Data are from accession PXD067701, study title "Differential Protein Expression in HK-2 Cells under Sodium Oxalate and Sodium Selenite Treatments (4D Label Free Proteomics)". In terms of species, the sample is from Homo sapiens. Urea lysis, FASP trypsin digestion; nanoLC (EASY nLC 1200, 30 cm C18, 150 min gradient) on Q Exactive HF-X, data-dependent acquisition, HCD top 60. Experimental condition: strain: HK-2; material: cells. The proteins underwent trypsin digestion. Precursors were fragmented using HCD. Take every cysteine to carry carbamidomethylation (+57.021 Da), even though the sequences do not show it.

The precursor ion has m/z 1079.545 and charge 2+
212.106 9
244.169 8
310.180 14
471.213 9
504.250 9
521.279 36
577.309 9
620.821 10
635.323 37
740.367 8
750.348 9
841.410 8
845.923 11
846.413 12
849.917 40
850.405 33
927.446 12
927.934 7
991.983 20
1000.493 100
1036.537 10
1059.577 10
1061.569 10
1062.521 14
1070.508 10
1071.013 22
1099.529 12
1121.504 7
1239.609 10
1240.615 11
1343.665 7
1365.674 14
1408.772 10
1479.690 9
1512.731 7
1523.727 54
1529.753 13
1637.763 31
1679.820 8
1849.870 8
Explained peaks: [(1000.493, "y17++"), (1523.727, "b14"), (635.323, "y5"), (521.279, "y4"), (1637.763, "b15"), (1071.013, "parent-NH3++"), (991.983, "y17-NH3++"), (310.180, "y2"), (1099.529, "b10"), (846.413, "y7-NH3"), (1059.577, "y9"), (1070.508, "parent-H2O++"), (750.348, "y6"), (504.250, "y4-NH3"), (212.106, "int NP"), (1512.731, "y12-NH3")]
Best candidate: SAPGCGVWQRPVIDNPNYK, 85%; alternatively other, 15%
Modifications: only the fixed ones | Chemical formula: C95H144N28O28S | Matched intensity: 58% | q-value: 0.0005 | Protein's organism: Homo sapiens | Precursor neutral mass: 2157.075 Da | Termini: one end was not made by the enzyme | Residues whose order the peaks leave open: S1-A2, P3-R10, P11-I13, P16-N17, Y18-K19